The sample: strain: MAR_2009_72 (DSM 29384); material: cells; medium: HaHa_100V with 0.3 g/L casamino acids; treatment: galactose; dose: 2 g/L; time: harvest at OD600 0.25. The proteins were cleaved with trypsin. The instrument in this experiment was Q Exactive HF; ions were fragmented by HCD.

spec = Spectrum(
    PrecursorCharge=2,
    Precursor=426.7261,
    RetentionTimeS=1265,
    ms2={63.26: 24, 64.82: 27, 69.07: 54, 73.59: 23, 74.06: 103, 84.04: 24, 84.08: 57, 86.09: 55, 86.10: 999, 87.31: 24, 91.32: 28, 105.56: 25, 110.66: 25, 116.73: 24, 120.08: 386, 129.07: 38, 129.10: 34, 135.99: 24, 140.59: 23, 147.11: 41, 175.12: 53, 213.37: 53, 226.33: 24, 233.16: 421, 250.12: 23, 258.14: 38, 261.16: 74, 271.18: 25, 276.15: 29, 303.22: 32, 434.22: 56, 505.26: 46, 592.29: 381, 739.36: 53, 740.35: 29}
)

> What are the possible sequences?
IFSAGTEK
Conf.: almost certain, 99%

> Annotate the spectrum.
147.11 y1, 276.15 y2, 434.22 y4, 505.26 y5, 592.29 y6, 739.36 y7, 261.16 b2, 129.10 y1-H2O, 258.14 y2-H2O, 233.16 a2, 129.07 int(AG), 74.06 T immonium, 84.04 E-H2O immonium, 84.08 K-NH3 immonium, 86.10 L/I immonium, 120.08 F immonium

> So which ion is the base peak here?
m/z 86.10 corresponds to L/I immonium, i.e. the immonium ion of leucine or isoleucine.

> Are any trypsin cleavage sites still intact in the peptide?
No site was missed.